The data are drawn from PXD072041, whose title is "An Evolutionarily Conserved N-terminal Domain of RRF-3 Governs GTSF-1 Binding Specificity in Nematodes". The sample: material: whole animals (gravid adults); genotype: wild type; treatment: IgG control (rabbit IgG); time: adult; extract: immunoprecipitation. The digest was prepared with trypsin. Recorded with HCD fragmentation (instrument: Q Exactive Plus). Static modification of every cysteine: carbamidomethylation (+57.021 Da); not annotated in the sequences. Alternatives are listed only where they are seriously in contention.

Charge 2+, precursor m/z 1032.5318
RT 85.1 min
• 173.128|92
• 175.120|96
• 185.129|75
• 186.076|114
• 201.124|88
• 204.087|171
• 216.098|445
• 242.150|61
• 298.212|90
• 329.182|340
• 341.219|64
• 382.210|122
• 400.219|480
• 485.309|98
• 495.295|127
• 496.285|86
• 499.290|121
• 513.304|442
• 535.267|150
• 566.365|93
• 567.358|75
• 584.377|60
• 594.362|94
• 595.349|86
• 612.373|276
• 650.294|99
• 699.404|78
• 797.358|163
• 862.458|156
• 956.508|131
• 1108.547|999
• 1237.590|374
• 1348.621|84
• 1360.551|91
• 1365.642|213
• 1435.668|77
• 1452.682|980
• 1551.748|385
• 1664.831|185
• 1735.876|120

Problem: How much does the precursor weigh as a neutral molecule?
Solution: With 1.00728 as the proton mass, (m/z − 1.00728) × 2 = 2063.049 Da.

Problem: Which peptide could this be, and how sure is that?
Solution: SQIALVSQEPTLFDCSIR, almost certain

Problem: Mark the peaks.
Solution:
173.128 internal SI-CO
175.120 y_1
185.129 internal IA
201.124 internal SI
216.098 b_2
242.150 internal QI
298.212 internal IAL
329.182 b_3
382.210 b_4-H2O
400.219 b_4
485.309 a_5
495.295 b_5-H2O
513.304 b_5
535.267 y_4
584.377 a_6
594.362 b_6-H2O
595.349 b_6-NH3
612.373 b_6
650.294 y_5
699.404 b_7
797.358 y_6
956.508 b_9
1108.547 y_9
1237.590 y_10
1348.621 y_11-NH3
1365.642 y_11
1452.682 y_12
1551.748 y_13
1664.831 y_14
1735.876 y_15